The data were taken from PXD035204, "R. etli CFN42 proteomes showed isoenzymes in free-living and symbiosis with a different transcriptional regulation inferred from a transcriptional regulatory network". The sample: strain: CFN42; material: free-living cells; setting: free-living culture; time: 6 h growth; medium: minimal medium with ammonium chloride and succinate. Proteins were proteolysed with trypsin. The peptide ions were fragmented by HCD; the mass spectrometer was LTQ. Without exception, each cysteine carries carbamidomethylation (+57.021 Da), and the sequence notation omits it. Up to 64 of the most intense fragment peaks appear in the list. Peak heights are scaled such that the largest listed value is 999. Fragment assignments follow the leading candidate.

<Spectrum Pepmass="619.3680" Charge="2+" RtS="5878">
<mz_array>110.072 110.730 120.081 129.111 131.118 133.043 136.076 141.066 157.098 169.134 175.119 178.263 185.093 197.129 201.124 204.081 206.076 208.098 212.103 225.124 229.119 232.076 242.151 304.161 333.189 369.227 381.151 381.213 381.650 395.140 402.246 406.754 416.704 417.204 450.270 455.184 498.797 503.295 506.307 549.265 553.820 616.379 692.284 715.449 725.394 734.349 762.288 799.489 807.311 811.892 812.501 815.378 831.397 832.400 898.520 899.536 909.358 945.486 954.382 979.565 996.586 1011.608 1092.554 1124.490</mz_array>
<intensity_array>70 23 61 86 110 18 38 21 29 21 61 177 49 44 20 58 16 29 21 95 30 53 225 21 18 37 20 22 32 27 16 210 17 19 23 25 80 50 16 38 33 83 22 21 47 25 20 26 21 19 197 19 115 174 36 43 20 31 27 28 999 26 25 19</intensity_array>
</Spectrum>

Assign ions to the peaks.
157.098 [internal PS-CO], 169.134 [internal PV-CO], 175.119 [y1], 185.093 [internal PS], 197.129 [internal PV], 225.124 [b2-NH3], 242.151 [b2], 381.213 [internal PSPV], 402.246 [y3], 406.754 [y7 2+], 450.270 [y8 2+], 498.797 [y9 2+], 503.295 [y4], 553.820 [y10-H2O 2+], 616.379 [y5], 715.449 [y6], 812.501 [y7], 899.536 [y8], 979.565 [y9-NH3], 996.586 [y9]

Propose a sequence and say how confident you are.
IQPSPVITLNR
ID confidence: near certain, 99%